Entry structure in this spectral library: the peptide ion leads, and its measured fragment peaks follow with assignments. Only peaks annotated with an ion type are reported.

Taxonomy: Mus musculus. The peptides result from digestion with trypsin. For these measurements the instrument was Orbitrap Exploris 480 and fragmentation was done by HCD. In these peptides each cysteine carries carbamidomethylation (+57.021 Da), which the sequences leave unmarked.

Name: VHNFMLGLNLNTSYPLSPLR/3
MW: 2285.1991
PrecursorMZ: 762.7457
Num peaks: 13
110.071 25 immonium H
120.081 17 immonium F
136.076 18 immonium Y
237.134 16 b2
341.716 21 y6 2+
682.425 100 y6
742.372 13 b6
799.390 16 b7
845.488 26 y7
932.520 31 y8
1026.519 23 b9
1033.573 16 y9
1147.607 21 y10
Confidence: very likely, 90%

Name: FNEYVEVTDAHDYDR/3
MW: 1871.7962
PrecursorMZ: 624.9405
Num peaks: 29
110.072 19 immonium H
120.081 100 immonium F
136.076 39 immonium Y
175.119 20 y1
201.124 16 int. VT
226.083 13 int. NE-H2O
229.119 19 int. VE
244.092 21 int. NE
245.092 21 b2-NH3
262.119 39 b2
265.119 13 int. EY-CO
293.114 10 int. EY
374.132 9 b3-NH3
388.671 9 y6 2+
391.162 13 b3
453.209 10 y3
496.707 13 y8 2+
546.243 15 y9 2+
568.239 12 y4
601.758 18 y10-H2O 2+
610.763 30 y10 2+
660.294 24 y11 2+
660.795 29 y11 2+ isotope
741.829 19 y12 2+
776.334 21 y6
891.364 20 y7
992.405 37 y8
1091.467 21 y9
1220.534 18 y10
Confidence: near certain, 99%

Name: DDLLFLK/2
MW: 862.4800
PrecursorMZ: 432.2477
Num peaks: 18
120.081 24 immonium F
129.102 32 y1-H2O
130.086 31 y1-NH3
147.113 69 y1
199.181 19 int. LL-CO
203.067 56 a2
227.176 18 int. LL
231.061 62 b2
233.165 23 int. LF-CO
242.187 12 y2-H2O
260.197 67 y2
261.161 30 int. LF
344.147 28 b3
374.245 28 int. LLF
407.266 64 y3
520.350 100 y4
633.435 69 y5
748.461 9 y6
Confidence: near certain, 99%